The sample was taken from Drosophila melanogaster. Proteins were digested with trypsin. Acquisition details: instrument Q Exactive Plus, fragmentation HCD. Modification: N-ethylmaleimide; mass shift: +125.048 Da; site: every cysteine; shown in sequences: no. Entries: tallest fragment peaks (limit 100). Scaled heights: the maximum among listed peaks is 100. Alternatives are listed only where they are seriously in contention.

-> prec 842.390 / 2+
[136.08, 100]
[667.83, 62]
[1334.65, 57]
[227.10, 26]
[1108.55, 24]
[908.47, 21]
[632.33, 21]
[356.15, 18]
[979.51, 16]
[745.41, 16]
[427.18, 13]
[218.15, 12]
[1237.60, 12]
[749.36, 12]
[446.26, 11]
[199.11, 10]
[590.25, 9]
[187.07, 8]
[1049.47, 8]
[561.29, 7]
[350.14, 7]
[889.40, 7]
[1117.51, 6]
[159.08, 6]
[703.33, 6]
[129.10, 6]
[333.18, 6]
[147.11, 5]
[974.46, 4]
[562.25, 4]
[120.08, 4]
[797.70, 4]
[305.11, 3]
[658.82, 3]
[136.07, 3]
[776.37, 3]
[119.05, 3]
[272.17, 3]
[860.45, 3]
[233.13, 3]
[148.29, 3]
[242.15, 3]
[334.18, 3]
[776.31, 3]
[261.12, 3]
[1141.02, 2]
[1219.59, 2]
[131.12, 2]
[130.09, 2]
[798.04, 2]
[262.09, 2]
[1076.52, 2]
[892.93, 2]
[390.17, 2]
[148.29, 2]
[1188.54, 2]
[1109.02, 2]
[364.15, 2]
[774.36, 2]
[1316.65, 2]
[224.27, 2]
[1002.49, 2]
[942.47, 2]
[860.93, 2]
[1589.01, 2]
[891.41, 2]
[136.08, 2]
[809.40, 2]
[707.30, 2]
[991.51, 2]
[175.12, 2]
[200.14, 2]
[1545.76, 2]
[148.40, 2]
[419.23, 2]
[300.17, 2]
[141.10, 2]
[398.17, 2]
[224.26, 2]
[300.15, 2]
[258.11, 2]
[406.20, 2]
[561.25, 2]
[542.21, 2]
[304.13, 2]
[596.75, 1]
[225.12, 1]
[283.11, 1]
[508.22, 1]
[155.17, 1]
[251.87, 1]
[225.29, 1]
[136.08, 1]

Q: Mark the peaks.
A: 147.11 y1 +K, 218.15 y2 +A, 333.18 y3 +D, 446.26 y4 +L, 561.29 y5 +D, 632.33 y6 +A, 745.41 y7 +I, 908.47 y8 +Y, 979.51 y9 +A, 1108.55 y10 +E, 1237.60 y11 +E, 1334.65 y12 +P, 667.83 y12(2+), 749.36 y13(2+) +Y, 187.07 b2 +DA, 350.14 b3 +Y, 776.31 b7, 129.10 y1-H2O, 130.09 y1-NH3, 200.14 y2-H2O, 1219.59 y11-H2O, 658.82 y12-H2O(2+), 776.37 y14-NH3(2+), 159.08 a2, 199.11 int PE-CO, 227.10 int PE, 233.13 int YP-CO, 261.12 int YP, 300.15 int IAD, 356.15 int PEE, 364.15 int EAY, 390.17 int YPE, 419.23 int AYIA, 427.18 int PEEA, 590.25 int PEEAY, 703.33 int PEEAYI, 136.08 immonium Y

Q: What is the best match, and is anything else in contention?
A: DAYPEEAYIADLDAK
Probability: 0.99